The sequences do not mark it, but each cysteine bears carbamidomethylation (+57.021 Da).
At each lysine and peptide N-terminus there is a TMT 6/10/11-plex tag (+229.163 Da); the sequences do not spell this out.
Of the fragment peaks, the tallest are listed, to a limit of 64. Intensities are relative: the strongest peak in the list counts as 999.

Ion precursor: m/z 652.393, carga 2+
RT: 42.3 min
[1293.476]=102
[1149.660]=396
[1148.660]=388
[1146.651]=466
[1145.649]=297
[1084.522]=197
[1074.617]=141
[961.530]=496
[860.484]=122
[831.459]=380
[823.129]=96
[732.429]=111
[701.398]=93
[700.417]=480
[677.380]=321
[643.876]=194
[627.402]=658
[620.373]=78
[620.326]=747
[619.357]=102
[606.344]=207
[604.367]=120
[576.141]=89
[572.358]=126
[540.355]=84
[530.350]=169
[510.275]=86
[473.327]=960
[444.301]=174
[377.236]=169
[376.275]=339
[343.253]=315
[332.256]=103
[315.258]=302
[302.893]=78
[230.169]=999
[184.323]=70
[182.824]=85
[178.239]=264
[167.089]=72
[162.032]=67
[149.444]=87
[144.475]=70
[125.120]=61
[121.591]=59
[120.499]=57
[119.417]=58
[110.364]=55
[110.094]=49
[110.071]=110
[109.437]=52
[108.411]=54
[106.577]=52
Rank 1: ITQQMPK
Estimated confidence: confident
Other contenders: none found
Formula: C52[13C]8H104N12[15N]2O15S
Matched intensity: 44%
Backbone bonds with an ion: 6 of 6
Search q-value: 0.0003
Protein: Vigilin (HDLBP, A0ABI7XHM9)
Location: 390-396
Organism: Felis catus
Order taken from the database: none
Fragment ions: 376.28 -> y1, 473.33 -> y2, 604.37 -> y3, 732.43 -> y4, 860.48 -> y5, 961.53 -> y6, 343.25 -> b1, 444.30 -> b2, 572.36 -> b3, 700.42 -> b4, 831.46 -> b5, 315.26 -> a1, 643.88 -> precursor-NH3²⁺, 230.17 -> tag ion

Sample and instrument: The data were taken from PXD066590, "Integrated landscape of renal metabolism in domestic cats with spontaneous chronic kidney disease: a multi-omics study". The sample material stems from Felis catus. Sample details: material: kidney cortex. Enzyme used for proteolysis: trypsin. Mass spectrometer used: Orbitrap Fusion Lumos.